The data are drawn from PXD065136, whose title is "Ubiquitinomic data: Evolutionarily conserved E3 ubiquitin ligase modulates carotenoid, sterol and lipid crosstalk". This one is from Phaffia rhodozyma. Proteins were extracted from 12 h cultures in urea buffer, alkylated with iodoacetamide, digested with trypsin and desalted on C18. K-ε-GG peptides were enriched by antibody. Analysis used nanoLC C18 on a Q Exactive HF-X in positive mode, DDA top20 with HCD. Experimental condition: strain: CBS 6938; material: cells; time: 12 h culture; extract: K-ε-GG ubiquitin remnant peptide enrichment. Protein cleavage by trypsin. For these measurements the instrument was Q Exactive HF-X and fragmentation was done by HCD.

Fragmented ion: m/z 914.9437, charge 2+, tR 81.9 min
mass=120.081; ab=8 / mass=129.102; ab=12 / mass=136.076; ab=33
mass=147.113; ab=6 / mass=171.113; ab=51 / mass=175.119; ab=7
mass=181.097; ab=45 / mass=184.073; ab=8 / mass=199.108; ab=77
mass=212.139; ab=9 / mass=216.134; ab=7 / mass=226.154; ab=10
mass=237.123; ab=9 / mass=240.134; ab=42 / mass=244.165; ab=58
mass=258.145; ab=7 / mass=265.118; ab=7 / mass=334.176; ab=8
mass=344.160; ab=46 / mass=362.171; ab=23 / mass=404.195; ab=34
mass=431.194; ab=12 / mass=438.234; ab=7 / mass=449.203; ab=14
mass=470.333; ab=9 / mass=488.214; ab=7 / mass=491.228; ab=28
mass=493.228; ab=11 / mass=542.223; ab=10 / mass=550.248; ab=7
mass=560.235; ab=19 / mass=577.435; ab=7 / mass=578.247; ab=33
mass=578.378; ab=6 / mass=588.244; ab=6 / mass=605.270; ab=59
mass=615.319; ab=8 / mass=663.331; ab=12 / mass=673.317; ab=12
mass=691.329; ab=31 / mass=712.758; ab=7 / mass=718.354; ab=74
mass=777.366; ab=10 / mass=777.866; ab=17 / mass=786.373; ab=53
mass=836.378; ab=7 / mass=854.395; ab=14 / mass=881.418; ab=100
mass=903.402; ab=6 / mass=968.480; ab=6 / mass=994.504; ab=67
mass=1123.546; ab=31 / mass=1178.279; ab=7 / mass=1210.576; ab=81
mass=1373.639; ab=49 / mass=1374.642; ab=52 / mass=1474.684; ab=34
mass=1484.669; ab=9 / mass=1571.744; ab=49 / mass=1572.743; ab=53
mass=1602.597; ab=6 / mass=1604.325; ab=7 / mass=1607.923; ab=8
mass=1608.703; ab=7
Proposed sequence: GSIPTYSELYLNSC[Carbamidomethyl]PK
Reliability: 99%
Runners-up: n/a
Calculated monoisotopic mass: 1827.8713 Da; Precursor error: +0.8 ppm; Matched intensity: 85%; Backbone bonds with an ion: 13 of 15; Organism: Phaffia rhodozyma; Observed mass: 1827.873 Da; Stretches of unproven order: G1-I3
Annotation:
129.102 → y(1)-H2O
136.076 → imm. Y
147.113 → y(1)
171.113 → internal PT-CO
181.097 → internal PT-H2O
199.108 → internal PT
226.154 → y(2)-H2O
237.123 → internal TY-CO
240.134 → b(3)-H2O
244.165 → y(2)
258.145 → b(3)
265.118 → internal TY
344.160 → internal PTY-H2O
362.171 → internal PTY
404.195 → y(3)
438.234 → b(5)-H2O
449.203 → internal PTYS
491.228 → y(4)
493.228 → internal YSEL
578.247 → internal PTYSE
588.244 → y(5)-NH3
605.270 → y(5)
691.329 → internal PTYSEL
718.354 → y(6)
777.366 → y(13)-H2O++
777.866 → y(13)-NH3++
786.373 → y(13)++
881.418 → y(7)
994.504 → y(8)
1123.546 → y(9)
1210.576 → y(10)
1373.639 → y(11)
1374.642 → y(11) isotope
1474.684 → y(12)
1571.744 → y(13)
1572.743 → y(13) isotope